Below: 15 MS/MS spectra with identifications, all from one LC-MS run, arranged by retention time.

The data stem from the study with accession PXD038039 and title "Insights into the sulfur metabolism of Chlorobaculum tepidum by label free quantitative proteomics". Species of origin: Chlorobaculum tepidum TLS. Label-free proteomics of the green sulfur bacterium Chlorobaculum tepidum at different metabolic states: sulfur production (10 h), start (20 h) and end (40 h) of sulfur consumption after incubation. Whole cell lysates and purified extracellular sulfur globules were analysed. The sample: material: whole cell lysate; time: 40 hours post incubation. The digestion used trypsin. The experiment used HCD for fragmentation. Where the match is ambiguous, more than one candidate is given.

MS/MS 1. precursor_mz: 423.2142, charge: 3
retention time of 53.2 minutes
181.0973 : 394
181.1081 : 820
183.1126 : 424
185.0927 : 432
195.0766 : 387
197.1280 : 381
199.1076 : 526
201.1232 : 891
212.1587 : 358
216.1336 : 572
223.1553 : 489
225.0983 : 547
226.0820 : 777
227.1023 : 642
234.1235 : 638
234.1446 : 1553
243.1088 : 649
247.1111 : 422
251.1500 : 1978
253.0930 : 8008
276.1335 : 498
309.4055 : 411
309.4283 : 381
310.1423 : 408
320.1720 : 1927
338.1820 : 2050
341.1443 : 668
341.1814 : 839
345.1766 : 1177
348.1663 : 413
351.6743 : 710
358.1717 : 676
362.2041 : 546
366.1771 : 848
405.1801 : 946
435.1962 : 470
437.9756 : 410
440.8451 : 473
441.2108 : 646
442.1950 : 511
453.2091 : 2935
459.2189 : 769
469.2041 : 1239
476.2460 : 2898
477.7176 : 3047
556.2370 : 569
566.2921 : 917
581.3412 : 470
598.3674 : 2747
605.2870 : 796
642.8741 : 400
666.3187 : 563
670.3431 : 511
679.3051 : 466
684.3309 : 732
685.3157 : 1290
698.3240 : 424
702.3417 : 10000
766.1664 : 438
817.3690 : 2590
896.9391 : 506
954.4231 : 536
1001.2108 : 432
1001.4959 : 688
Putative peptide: LSLHDPENQSK [99%]
Modifications: none | Theoretical neutral mass: 1266.6204 Da | Backbone bonds with an ion: 8 of 10 | From protein: Threonine--tRNA ligase (thrS, Q8KAN0) | Precursor neutral mass: 1266.621 Da
Peak identities: 183.1126 [b2-H2O]; 199.1076 [internal PE-CO]; 201.1232 [b2]; 216.1336 [y2-H2O]; 223.1553 [internal LH-CO]; 225.0983 [internal HD-CO]; 227.1023 [internal PE]; 234.1446 [y2]; 243.1088 [internal NQ]; 251.1500 [internal LH]; 253.0930 [internal HD]; 320.1720 [internal SLH-H2O]; 338.1820 [internal SLH]; 341.1443 [internal PEN]; 345.1766 [y3-NH3]; 351.6743 [y6++]; 362.2041 [y3]; 366.1771 [internal LHD]; 453.2091 [internal SLHD]; 459.2189 [y4-NH3]; 469.2041 [y8-NH3++]; 476.2460 [y4]; 477.7176 [y8++]; 556.2370 [internal PENQS]; 566.2921 [b5]; 605.2870 [y5]; 684.3309 [y6-H2O]; 685.3157 [y6-NH3]; 702.3417 [y6]; 817.3690 [y7]; 954.4231 [y8]

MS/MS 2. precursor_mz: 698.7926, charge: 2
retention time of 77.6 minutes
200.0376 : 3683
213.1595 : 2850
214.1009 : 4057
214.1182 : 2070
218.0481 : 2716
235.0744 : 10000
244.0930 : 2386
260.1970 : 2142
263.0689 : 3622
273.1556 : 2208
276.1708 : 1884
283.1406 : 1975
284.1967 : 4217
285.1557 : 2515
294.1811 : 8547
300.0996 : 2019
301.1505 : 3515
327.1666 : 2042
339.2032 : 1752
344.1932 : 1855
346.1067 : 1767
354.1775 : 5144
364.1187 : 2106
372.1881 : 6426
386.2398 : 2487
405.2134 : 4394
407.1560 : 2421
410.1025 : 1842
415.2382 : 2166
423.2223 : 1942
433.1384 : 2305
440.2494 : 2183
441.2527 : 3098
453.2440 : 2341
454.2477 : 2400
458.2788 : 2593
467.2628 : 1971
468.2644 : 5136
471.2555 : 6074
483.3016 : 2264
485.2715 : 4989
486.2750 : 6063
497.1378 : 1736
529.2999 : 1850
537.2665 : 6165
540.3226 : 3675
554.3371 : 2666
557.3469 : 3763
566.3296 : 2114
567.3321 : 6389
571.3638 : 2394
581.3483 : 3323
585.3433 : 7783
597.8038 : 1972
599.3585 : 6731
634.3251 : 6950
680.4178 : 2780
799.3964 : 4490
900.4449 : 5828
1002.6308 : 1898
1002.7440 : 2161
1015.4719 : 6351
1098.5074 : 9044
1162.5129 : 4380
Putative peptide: SM[Oxidation]M[Oxidation]DTVYNEFK [99%]
Modifications: oxidation on M2 and oxidation on M3 | Theoretical neutral mass: 1395.5687 Da | Backbone bonds with an ion: 7 of 10 | From protein: Sulfite reductase, dissimilatory-type, beta subunit (dsrB-1, Q8KE39) | Precursor neutral mass: 1395.571 Da
Peak identities: 235.0744 [b2]; 276.1708 [y2-H2O]; 294.1811 [y2]; 346.1067 [internal M[Oxidation]DT-H2O]; 364.1187 [internal M[Oxidation]DT]; 405.2134 [y3-H2O]; 407.1560 [internal YNE]; 410.1025 [internal M[Oxidation]M[Oxidation]D]; 423.2223 [y3]; 433.1384 [b4-CH4SO]; 497.1378 [b4]; 537.2665 [y4]; 799.3964 [y6]; 900.4449 [y7]; 1015.4719 [y8]; 1098.5074 [y9-CH4SO]; 1162.5129 [y9]

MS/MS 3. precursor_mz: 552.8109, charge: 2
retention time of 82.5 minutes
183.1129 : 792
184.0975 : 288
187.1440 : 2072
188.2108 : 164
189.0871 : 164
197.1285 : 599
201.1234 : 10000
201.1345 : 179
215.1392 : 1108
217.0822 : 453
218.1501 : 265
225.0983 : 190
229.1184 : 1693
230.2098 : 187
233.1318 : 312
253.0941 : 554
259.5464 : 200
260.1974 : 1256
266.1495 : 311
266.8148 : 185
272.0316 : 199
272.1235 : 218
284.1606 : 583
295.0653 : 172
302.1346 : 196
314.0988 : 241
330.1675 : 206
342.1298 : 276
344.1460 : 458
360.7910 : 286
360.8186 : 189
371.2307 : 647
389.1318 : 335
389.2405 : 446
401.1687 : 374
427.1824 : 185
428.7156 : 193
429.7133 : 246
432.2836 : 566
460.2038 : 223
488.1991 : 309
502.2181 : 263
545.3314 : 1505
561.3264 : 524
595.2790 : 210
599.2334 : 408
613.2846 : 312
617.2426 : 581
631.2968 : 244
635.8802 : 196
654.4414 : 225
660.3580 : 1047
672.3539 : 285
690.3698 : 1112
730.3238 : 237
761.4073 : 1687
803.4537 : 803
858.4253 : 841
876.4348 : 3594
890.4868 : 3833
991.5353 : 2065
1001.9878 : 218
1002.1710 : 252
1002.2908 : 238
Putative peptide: ITSLEETALK [99%]
Modifications: none | Theoretical neutral mass: 1103.6074 Da | Backbone bonds with an ion: 7 of 9 | From protein: Transcription-repair-coupling factor (mfd, Q8KEN4) | Precursor neutral mass: 1103.607 Da
Peak identities: 187.1440 [a2]; 197.1285 [b2-H2O]; 215.1392 [b2]; 260.1974 [y2]; 284.1606 [b3-H2O]; 302.1346 [internal ETA]; 330.1675 [internal SLE]; 432.2836 [y4]; 561.3264 [y5]; 672.3539 [y6-H2O]; 690.3698 [y6]; 803.4537 [y7]; 890.4868 [y8]; 991.5353 [y9]
Likely interfering peptide: DLDTDGVEIK [z=2] - 229.1184 [b2]; 344.1460 [b3]; 389.2405 [y3]; 545.3314 [y5]; 617.2426 [b6]; 660.3580 [y6]; 761.4073 [y7]; 876.4348 [y8]

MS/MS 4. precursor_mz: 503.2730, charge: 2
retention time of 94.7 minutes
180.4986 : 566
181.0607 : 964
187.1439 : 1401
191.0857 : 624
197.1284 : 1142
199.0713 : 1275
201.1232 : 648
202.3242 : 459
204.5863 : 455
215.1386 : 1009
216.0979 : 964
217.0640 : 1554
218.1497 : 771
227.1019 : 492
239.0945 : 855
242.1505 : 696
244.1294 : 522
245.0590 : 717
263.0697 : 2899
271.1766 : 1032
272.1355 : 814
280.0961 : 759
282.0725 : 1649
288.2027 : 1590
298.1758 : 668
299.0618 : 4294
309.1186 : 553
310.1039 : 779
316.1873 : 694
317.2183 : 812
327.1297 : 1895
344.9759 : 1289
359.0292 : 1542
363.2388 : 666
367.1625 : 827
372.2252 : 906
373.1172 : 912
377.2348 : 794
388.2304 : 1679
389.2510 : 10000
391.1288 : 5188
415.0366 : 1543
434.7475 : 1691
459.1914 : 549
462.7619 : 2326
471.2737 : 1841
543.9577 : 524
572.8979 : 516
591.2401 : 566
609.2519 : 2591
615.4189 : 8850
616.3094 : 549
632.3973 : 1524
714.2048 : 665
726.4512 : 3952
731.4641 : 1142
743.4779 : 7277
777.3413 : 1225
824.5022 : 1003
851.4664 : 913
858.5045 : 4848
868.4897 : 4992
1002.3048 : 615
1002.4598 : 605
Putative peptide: M[Oxidation]DQLITLR [99%]
Modifications: oxidation on M1 | Theoretical neutral mass: 1004.5325 Da | Backbone bonds with an ion: 5 of 7 | From protein: CBS domain protein (CT2044, Q8KAV7) | Precursor neutral mass: 1004.531 Da
Peak identities: 187.1439 [internal IT-CO]; 197.1284 [internal IT-H2O]; 199.0713 [b2-CH4SO]; 215.1386 [internal IT]; 242.1505 [internal QL]; 245.0590 [b2-H2O]; 263.0697 [b2]; 271.1766 [y2-NH3]; 288.2027 [y2]; 327.1297 [b3-CH4SO]; 363.2388 [y6-H2O++]; 372.2252 [y3-NH3]; 373.1172 [b3-H2O]; 389.2510 [y3]; 391.1288 [b3]; 471.2737 [p-CH4SO++]; 615.4189 [y5]; 726.4512 [y6-NH3]; 743.4779 [y6]; 858.5045 [y7]

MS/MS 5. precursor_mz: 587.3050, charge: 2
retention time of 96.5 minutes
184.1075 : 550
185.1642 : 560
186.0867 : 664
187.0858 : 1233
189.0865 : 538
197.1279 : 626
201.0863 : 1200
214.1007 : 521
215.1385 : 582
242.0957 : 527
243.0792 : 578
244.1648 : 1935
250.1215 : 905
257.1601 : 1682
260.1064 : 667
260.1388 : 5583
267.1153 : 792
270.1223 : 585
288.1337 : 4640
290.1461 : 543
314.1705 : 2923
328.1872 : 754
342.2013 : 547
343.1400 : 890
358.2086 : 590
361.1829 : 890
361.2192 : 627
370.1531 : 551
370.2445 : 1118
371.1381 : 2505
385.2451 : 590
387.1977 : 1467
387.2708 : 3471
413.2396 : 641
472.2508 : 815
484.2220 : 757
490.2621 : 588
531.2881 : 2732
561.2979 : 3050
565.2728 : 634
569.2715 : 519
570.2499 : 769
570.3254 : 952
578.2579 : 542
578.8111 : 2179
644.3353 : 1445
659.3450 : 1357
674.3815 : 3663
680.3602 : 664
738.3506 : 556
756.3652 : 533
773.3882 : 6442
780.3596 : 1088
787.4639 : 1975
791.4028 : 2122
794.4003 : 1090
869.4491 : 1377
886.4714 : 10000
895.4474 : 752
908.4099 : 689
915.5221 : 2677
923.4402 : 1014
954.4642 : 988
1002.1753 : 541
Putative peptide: TWLNQGLADR [99%]
Modifications: none | Theoretical neutral mass: 1172.5938 Da | Backbone bonds with an ion: 6 of 9 | From protein: Methionine--tRNA ligase (metG, P59077) | Precursor neutral mass: 1172.595 Da
Peak identities: 260.1388 [a2]; 270.1223 [b2-H2O]; 288.1337 [b2]; 290.1461 [y2]; 361.1829 [y3]; 387.1977 [y7++]; 531.2881 [y5]; 659.3450 [y6]; 756.3652 [y7-NH3]; 773.3882 [y7]; 869.4491 [y8-NH3]; 886.4714 [y8]
Likely interfering peptide: QMQILAESVR [z=2] - 260.1064 [b2]; 361.2192 [y3]; 490.2621 [y4]; 561.2979 [y5]; 674.3815 [y6]; 787.4639 [y7]; 915.5221 [y8]

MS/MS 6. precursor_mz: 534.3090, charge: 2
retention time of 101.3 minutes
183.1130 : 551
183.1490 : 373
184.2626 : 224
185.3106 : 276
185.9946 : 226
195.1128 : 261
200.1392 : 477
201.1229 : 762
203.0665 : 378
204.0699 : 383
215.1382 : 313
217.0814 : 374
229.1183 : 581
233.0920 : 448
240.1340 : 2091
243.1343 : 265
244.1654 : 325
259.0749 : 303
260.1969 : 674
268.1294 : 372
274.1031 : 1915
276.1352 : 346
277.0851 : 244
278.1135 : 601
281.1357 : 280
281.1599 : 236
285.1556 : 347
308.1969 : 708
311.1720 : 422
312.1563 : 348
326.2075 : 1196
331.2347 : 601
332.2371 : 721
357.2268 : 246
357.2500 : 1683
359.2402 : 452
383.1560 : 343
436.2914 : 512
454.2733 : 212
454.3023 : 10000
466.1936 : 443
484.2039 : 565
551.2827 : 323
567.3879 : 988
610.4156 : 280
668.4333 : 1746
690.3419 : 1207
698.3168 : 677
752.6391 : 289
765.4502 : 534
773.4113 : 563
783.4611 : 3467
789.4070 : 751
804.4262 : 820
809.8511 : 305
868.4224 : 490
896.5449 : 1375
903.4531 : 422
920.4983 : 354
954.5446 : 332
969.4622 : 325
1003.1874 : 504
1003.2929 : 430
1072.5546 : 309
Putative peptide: GNLDTLPPLK [99%]
Modifications: none | Theoretical neutral mass: 1066.6023 Da | Backbone bonds with an ion: 7 of 9 | From protein: Protein BatD (CT0078, Q8KG90) | Precursor neutral mass: 1066.603 Da
Peak identities: 195.1128 [internal PP]; 201.1229 [internal LD-CO]; 215.1382 [internal TL]; 217.0814 [internal DT]; 229.1183 [internal LD]; 260.1969 [y2]; 268.1294 [b3-NH3]; 285.1556 [b3]; 308.1969 [internal LPP]; 326.2075 [y6-NH3++]; 357.2500 [y3]; 383.1560 [b4-NH3]; 436.2914 [y4-H2O]; 454.3023 [y4]; 484.2039 [b5-NH3]; 567.3879 [y5]; 668.4333 [y6]; 765.4502 [y7-H2O]; 783.4611 [y7]; 896.5449 [y8]

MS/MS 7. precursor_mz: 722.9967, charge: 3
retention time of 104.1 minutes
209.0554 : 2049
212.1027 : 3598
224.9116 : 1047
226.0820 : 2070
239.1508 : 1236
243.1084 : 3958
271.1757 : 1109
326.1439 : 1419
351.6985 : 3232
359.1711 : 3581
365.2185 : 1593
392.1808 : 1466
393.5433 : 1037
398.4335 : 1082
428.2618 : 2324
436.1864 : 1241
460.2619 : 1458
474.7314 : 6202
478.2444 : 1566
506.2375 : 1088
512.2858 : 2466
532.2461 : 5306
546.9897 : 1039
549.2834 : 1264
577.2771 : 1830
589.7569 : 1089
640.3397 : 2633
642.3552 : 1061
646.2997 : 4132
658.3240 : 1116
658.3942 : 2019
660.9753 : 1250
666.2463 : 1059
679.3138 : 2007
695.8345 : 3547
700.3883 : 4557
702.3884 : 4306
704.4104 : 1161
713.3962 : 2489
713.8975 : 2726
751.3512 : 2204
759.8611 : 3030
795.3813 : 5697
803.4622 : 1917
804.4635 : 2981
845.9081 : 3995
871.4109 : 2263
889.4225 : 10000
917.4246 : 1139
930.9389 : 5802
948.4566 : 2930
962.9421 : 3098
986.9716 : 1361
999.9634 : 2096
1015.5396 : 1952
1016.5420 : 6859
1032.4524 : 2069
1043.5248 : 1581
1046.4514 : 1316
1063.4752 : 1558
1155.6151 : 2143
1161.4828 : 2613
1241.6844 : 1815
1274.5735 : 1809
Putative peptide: NQM[Oxidation]STAQVLDDMDLERER [99%]
Modifications: oxidation on M3 | Theoretical neutral mass: 2165.9681 Da | Backbone bonds with an ion: 12 of 17 | From protein: Elongation factor 4 (lepA, Q8KCH0) | Precursor neutral mass: 2165.968 Da
Peak identities: 226.0820 [b2-NH3]; 243.1084 [b2]; 326.1439 [b3-CH4SO]; 351.6985 [y5++]; 460.2619 [y3]; 474.7314 [y7++]; 532.2461 [y8++]; 589.7569 [y9++]; 646.2997 [y10++]; 695.8345 [y11++]; 702.3884 [y5]; 751.3512 [y12-NH3++]; 759.8611 [y12++]; 795.3813 [y13++]; 845.9081 [y14++]; 889.4225 [y15++]; 930.9389 [y16-CH4SO++]; 948.4566 [y7]; 962.9421 [y16++]; 1046.4514 [y8-NH3]; 1063.4752 [y8]; 1161.4828 [y9-NH3]; 1274.5735 [y10-NH3]

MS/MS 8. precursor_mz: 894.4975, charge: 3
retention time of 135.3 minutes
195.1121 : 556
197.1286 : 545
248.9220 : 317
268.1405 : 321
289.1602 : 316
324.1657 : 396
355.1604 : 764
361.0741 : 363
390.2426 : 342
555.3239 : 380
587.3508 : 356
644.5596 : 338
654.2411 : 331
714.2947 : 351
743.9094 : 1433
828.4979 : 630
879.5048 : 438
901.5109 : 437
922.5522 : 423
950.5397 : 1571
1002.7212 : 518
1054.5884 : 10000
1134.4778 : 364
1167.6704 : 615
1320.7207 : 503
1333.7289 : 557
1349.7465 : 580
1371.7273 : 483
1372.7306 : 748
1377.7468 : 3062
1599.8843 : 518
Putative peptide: LGVERPNIAPTATGHIPEQIALVER [90%]
Modifications: none | Theoretical neutral mass: 2680.4660 Da | Backbone bonds with an ion: 9 of 24 | From protein: Cysteine--tRNA ligase (cysS, Q8KAK2) | Precursor neutral mass: 2680.471 Da
Peak identities: 355.1604 [internal PEQ]; 555.3239 [b5]; 587.3508 [y5]; 828.4979 [y7]; 879.5048 [b8]; 922.5522 [a9]; 950.5397 [b9]; 1054.5884 [y9]; 1167.6704 [y10]; 1320.7207 [b13]; 1349.7465 [a14]; 1377.7468 [b14]

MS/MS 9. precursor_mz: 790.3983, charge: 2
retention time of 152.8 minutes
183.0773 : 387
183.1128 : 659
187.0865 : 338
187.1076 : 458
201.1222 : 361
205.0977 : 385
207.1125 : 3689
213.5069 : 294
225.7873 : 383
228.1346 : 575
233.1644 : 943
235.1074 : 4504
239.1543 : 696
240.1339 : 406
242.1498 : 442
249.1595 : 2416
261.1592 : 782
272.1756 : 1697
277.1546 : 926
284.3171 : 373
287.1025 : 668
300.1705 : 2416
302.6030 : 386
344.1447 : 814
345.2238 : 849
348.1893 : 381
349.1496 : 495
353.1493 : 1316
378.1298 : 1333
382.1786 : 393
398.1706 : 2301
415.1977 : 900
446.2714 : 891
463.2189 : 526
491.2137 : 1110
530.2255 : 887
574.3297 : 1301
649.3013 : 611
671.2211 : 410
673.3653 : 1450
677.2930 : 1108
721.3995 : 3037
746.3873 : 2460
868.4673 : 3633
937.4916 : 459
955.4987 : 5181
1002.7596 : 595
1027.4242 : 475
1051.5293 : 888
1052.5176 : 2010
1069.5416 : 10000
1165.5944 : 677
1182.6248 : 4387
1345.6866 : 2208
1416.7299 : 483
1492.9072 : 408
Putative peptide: YAYLNSFFQTGLR [99%]
Modifications: none | Theoretical neutral mass: 1578.7831 Da | Backbone bonds with an ion: 10 of 12 | From protein: Magnesium-transporting ATPase, P-type 1 (mgt, Q8KEQ5) | Precursor neutral mass: 1578.782 Da
Peak identities: 207.1125 [a2]; 228.1346 [internal LN]; 235.1074 [b2]; 249.1595 [internal YL-CO]; 277.1546 [internal YL]; 345.2238 [y3]; 348.1893 [internal AYL]; 349.1496 [internal NSF]; 382.1786 [internal SFF]; 398.1706 [b3]; 446.2714 [y4]; 574.3297 [y5]; 721.3995 [y6]; 868.4673 [y7]; 937.4916 [y8-H2O]; 955.4987 [y8]; 1051.5293 [y9-H2O]; 1052.5176 [y9-NH3]; 1069.5416 [y9]; 1165.5944 [y10-NH3]; 1182.6248 [y10]; 1345.6866 [y11]; 1416.7299 [y12]

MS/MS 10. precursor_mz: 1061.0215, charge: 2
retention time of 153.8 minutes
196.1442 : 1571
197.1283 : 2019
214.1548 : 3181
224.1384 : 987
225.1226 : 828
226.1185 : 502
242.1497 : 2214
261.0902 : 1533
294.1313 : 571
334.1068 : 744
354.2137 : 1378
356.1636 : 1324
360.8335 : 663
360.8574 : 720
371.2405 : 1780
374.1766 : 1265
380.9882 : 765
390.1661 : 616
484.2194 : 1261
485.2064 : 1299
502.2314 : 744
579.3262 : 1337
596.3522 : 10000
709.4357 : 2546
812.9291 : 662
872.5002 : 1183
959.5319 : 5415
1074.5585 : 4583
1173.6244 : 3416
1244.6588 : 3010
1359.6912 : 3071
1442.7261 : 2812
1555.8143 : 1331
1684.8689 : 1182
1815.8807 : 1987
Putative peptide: QIMELM[Oxidation]DAVDSYIPQPVR [99%]
Modifications: oxidation on M6 | Theoretical neutral mass: 2120.0282 Da | Backbone bonds with an ion: 11 of 17 | From protein: Elongation factor Tu (tuf, Q8KAH0) | Precursor neutral mass: 2120.028 Da
Peak identities: 197.1283 [internal PV]; 214.1548 [a2]; 224.1384 [b2-H2O]; 225.1226 [b2-NH3]; 226.1185 [internal PQ]; 242.1497 [b2]; 261.0902 [internal ME]; 334.1068 [internal M[Oxidation]DA]; 354.2137 [y3-NH3]; 356.1636 [b3-NH3]; 371.2405 [y3]; 374.1766 [internal IME]; 484.2194 [b4-H2O]; 485.2064 [b4-NH3]; 502.2314 [b4]; 579.3262 [y5-NH3]; 596.3522 [y5]; 709.4357 [y6]; 872.5002 [y7]; 959.5319 [y8]; 1074.5585 [y9]; 1173.6244 [y10]; 1244.6588 [y11]; 1359.6912 [y12]; 1442.7261 [y13-CH4SO]; 1555.8143 [y14-CH4SO]

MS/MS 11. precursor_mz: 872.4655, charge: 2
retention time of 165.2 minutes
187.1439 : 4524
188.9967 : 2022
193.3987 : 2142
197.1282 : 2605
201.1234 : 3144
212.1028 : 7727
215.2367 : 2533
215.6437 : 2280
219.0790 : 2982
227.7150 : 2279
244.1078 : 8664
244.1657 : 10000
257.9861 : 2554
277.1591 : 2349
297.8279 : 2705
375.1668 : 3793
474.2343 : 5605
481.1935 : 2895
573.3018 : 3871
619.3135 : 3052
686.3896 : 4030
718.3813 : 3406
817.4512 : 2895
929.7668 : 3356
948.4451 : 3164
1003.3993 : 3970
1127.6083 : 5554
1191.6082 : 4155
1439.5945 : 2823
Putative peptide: WGIPVPNYVVIM[Oxidation]DPK [90%]
Modifications: oxidation on M12 | Theoretical neutral mass: 1742.9066 Da | Backbone bonds with an ion: 6 of 14 | From protein: Citrate lyase, subunit1 (CT1089, Q8KDG1) | Precursor neutral mass: 1742.916 Da
Peak identities: 244.1078 [b2]; 244.1657 [y2]; 375.1668 [internal PNY]; 474.2343 [internal VPNY]; 573.3018 [internal PNYVV]; 619.3135 [y5]; 686.3896 [internal PNYVVI]; 718.3813 [y6]; 817.4512 [y7]; 1127.6083 [y10-CH4SO]; 1191.6082 [y10]

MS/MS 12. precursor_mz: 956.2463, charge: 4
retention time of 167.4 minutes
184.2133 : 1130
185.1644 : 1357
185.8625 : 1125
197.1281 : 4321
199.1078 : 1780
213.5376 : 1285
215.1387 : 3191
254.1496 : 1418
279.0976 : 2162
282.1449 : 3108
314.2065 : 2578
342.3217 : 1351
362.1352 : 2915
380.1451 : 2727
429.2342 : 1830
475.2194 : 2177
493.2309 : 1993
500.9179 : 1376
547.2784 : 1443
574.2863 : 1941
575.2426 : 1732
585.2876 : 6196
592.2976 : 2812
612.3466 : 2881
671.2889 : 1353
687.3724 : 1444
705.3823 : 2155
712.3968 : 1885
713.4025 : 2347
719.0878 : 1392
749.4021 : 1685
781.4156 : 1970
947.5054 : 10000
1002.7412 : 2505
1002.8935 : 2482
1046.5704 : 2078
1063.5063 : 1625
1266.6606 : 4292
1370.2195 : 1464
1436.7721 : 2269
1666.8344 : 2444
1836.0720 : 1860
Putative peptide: YDTLVIVPTTIGDPVISNSGIDDGIGYVPTHHNTLK [90%]
Modifications: none | Theoretical neutral mass: 3820.9523 Da | Backbone bonds with an ion: 11 of 35 | From protein: Sulfide dehydrogenase, flavoprotein subunit, putative (CT1025, Q8KDM1) | Precursor neutral mass: 3820.956 Da
Peak identities: 197.1281 [internal VP]; 199.1078 [internal PT]; 215.1387 [internal TL]; 279.0976 [b2]; 314.2065 [internal TLV]; 362.1352 [b3-H2O]; 380.1451 [b3]; 429.2342 [internal DTLV]; 475.2194 [b4-H2O]; 493.2309 [b4]; 574.2863 [b5-H2O]; 585.2876 [internal PTTIGD]; 592.2976 [b5]; 612.3466 [y5]; 687.3724 [b6-H2O]; 705.3823 [b6]; 749.4021 [y6]; 947.5054 [y8]; 1046.5704 [y9]; 1266.6606 [y11]; 1436.7721 [y13]

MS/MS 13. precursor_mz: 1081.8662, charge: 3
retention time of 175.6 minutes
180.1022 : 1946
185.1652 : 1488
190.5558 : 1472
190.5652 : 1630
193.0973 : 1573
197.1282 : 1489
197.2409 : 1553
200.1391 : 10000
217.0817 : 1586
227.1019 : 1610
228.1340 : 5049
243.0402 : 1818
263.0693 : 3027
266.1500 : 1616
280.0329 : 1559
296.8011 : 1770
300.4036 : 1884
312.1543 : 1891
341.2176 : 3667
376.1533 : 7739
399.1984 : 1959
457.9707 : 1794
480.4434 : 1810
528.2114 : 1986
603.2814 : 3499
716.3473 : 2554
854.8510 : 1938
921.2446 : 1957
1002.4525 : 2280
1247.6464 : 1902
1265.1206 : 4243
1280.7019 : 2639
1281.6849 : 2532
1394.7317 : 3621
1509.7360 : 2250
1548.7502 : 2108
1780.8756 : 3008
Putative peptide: NLIM[Oxidation]DIPSVM[Oxidation]GFLGVDDNPTPLRPDEVEK [90%]
Modifications: oxidation on M4 and oxidation on M10 | Theoretical neutral mass: 3242.5839 Da | Backbone bonds with an ion: 8 of 28 | From protein: Transcription termination/antitermination protein NusG (nusG, Q8KG20) | Precursor neutral mass: 3242.577 Da
Peak identities: 200.1391 [a2]; 228.1340 [b2]; 341.2176 [b3]; 376.1533 [internal IM[Oxidation]D]; 603.2814 [b5]; 716.3473 [y6]; 1280.7019 [y11]; 1394.7317 [y12]; 1509.7360 [y13]; 1780.8756 [y16]

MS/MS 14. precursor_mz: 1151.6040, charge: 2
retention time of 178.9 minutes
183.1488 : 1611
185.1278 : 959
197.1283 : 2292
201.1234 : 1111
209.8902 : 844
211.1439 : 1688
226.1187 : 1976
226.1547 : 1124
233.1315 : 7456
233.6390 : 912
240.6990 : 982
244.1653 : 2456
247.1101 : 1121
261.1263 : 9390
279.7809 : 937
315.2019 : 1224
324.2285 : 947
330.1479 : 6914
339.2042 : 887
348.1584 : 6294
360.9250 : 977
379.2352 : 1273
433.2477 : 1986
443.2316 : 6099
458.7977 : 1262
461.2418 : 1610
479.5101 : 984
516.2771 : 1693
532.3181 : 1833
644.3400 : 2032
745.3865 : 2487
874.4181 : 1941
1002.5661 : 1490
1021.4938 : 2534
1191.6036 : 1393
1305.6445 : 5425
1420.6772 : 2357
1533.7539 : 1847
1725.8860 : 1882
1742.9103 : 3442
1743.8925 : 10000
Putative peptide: M[Oxidation]LSIVPLLNGGGLFETGAGGSAPK [99%]
Modifications: oxidation on M1 | Theoretical neutral mass: 2301.2039 Da | Backbone bonds with an ion: 13 of 23 | From protein: Isocitrate dehydrogenase [NADP] (icd, Q8KFH5) | Precursor neutral mass: 2301.193 Da
Peak identities: 183.1488 [internal PL-CO]; 197.1283 [b2-CH4SO]; 201.1234 [internal LS]; 211.1439 [internal PL]; 226.1547 [y2-H2O]; 233.1315 [a2]; 244.1653 [y2]; 261.1263 [b2]; 315.2019 [y3]; 324.2285 [internal PLL]; 330.1479 [b3-H2O]; 348.1584 [b3]; 433.2477 [a4]; 443.2316 [b4-H2O]; 461.2418 [b4]; 516.2771 [y6]; 644.3400 [y8]; 745.3865 [y9]; 874.4181 [y10]; 1021.4938 [y11]; 1191.6036 [y13]; 1305.6445 [y15]; 1725.8860 [y19-NH3]; 1742.9103 [y19]

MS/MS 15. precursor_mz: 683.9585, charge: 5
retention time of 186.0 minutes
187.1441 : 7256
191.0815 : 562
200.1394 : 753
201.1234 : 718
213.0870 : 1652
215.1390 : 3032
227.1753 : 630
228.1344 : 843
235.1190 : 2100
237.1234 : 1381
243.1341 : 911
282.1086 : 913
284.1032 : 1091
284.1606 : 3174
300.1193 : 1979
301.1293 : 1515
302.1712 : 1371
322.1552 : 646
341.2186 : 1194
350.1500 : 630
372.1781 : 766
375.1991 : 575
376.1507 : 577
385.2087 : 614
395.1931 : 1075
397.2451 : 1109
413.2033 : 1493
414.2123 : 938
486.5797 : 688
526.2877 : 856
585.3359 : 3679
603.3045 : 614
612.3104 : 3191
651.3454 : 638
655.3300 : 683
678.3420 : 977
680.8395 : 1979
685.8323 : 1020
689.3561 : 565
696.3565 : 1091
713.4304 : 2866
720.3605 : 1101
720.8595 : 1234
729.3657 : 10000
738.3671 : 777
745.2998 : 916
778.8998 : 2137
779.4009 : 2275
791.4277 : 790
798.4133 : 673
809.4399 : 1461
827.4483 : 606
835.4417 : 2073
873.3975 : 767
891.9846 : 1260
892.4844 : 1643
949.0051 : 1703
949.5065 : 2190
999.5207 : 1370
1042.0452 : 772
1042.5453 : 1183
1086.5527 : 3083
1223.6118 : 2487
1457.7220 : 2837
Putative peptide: TLSIPDSLIETYWNLLVPHHSGNDKPIAER [99%]
Modifications: none | Theoretical neutral mass: 3414.7572 Da | Backbone bonds with an ion: 16 of 29 | From protein: Tyrosine--tRNA ligase (tyrS, Q8KEW9) | Precursor neutral mass: 3414.756 Da
Peak identities: 187.1441 [a2]; 200.1394 [internal NL-CO]; 201.1234 [internal LS]; 213.0870 [internal PD]; 215.1390 [b2]; 227.1753 [internal LI]; 228.1344 [internal NL]; 235.1190 [internal PH]; 243.1341 [internal IE]; 282.1086 [internal PDS-H2O]; 284.1606 [b3-H2O]; 300.1193 [internal PDS]; 301.1293 [internal WN]; 302.1712 [b3]; 322.1552 [internal YW-CO]; 341.2186 [internal NLL]; 350.1500 [internal YW]; 372.1781 [internal PHH]; 375.1991 [y3]; 397.2451 [b4-H2O]; 413.2033 [internal SIPD]; 414.2123 [internal WNL]; 486.5797 [y13+++]; 526.2877 [internal PDSLI]; 585.3359 [y5]; 603.3045 [y11-H2O++]; 612.3104 [y11++]; 655.3300 [internal PDSLIE]; 680.8395 [y12++]; 696.3565 [b7-H2O]; 713.4304 [y6]; 720.3605 [y13-H2O++]; 720.8595 [y13-NH3++]; 729.3657 [y13++]; 778.8998 [y14++]; 779.4009 [y14++ M+1]; 809.4399 [b8-H2O]; 827.4483 [b8]; 835.4417 [y15++]; 891.9846 [y16++]; 892.4844 [y16++ M+1]; 949.0051 [y17++]; 949.5065 [y17++ M+1]; 999.5207 [y9]; 1042.0452 [y18++]; 1042.5453 [y18++ M+1]; 1086.5527 [y10]; 1223.6118 [y11]; 1457.7220 [y13]